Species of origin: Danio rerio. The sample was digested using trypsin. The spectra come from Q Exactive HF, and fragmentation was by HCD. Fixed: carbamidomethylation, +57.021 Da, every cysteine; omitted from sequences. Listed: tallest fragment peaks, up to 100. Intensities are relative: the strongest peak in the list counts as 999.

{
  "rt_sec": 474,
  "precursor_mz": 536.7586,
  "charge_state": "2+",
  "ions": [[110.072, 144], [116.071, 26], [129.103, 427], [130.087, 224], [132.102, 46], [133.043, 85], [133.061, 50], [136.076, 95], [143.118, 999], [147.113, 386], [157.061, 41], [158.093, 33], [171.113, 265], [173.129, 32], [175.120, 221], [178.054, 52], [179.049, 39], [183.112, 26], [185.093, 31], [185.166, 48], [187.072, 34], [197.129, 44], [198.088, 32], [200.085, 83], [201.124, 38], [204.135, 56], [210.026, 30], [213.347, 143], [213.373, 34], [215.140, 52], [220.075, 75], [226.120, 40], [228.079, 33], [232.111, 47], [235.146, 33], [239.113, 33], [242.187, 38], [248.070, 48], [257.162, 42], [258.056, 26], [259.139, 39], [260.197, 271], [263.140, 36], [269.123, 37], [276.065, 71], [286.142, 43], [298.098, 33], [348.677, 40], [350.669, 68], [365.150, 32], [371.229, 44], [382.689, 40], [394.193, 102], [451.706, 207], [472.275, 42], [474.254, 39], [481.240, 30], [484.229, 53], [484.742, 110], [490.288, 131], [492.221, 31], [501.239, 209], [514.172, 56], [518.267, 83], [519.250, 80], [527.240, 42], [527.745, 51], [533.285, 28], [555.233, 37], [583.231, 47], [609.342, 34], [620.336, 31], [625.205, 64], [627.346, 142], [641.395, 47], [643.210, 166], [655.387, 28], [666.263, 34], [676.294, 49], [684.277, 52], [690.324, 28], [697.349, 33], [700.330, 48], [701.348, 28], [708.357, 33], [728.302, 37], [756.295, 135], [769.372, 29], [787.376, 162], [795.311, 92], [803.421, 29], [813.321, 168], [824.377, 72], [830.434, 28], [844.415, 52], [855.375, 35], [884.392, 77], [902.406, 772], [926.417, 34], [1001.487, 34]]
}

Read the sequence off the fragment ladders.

In neutral form, the 2+ precursor at m/z 536.7586 has a mass of 1071.503 Da.

The y series is read from the C-terminus and starts from water plus a proton (19.018):
y1 147.113: +128.095 = K
y2 260.197: +113.084 = L/I
y4 490.288: +230.091 = perhaps E + T, or M + V (order unknown)
y5 627.346: +137.058 = H
y6 787.376: +160.030 = C(+57.02)
y7 902.406: +115.030 = D
The last y ion falls 170.10 short of MH+, which corresponds to perhaps A + V, or G + L/I (order unknown)

b series, N-terminal end first, starting from the mass of a proton (1.007):
b2 171.113: +170.106 = perhaps A + V, or G + L/I (order unknown)
b3 286.142: +115.029 = D
b5 583.231: +297.089 = perhaps C(+57.02) + H (order unknown)
b6 684.277: +101.046 = T
b7 813.321: +129.044 = E
Subtracting water and the last b ion from MH+: 241.18 = perhaps K + L/I (order unknown)

These singly charged ions give only part of the sequence: {170.106}DCHTELK. Leu and Ile weigh the same, so both are written L.

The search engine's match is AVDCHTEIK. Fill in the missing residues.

The gap of 170.106 is AV, calculated 170.106.
The whole peptide comes to 1071.502 Da, against 1071.503 measured.

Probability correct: 99%
Explained peaks: immonium H 110.07; y1-H2O 129.10; y1-NH3 130.09; immonium C(cam) 133.04; a2 143.12; y1 147.11; b2 171.11; internal HT 239.11; y2-H2O 242.19; internal DC-CO 248.07; y2 260.20; internal DC 276.07; b3 286.14; internal CH 298.10; y3-H2O 371.23; y6(2+) 394.19; y7(2+) 451.71; y4-H2O 472.28; internal HTEI 481.24; y4 490.29; y8(2+) 501.24; internal DCHT 514.17; a5 555.23; b5 583.23; y5-H2O 609.34; y5 627.35; b6-H2O 666.26; b6 684.28; y6-H2O 769.37; y6 787.38; b7-H2O 795.31; b7 813.32; y7-H2O 884.39; y7 902.41